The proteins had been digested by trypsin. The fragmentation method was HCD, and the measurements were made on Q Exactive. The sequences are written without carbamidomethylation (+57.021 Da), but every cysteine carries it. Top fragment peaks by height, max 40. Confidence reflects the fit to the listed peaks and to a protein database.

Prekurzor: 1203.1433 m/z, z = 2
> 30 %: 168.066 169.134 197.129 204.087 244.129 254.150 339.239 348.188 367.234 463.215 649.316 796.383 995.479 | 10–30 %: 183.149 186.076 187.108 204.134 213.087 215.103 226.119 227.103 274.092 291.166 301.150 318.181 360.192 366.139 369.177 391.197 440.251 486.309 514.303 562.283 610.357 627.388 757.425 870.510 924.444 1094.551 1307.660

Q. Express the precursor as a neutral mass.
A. (m/z − 1.00728) × 2 = 2404.272 Da.

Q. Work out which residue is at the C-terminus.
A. K, that is, lysine.

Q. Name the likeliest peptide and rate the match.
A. KDPVGLFLLDNVVAQFSVDGSGK - 0.99

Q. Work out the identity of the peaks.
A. 169.13: PV-CO internal | 187.11: y2-NH3 | 197.13: PV internal | 204.13: y2 | 213.09: DP internal | 215.10: VD internal | 226.12: b2-H2O | 227.10: b2-NH3 | 244.13: b2 | 254.15: PVG internal | 291.17: y3 | 318.18: GLF internal | 348.19: y4 | 367.23: PVGL internal | 369.18: DPVG internal | 440.25: b4 | 463.22: y5 | 514.30: PVGLF internal | 562.28: y6 | 610.36: b6 | 627.39: PVGLFL internal | 649.32: y7 | 757.43: b7 | 796.38: y8 | 870.51: b8 | 924.44: y9 | 995.48: y10 | 1094.55: y11 | 1307.66: y13

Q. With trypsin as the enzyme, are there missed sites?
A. The sequence shows 1: after K1.

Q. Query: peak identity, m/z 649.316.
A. m/z: 649.316 | Ion: y7 | Description: the last 7 residues (SVDGSGK), charge 1+

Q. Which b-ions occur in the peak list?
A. b2, b4, b6, b7 and b8.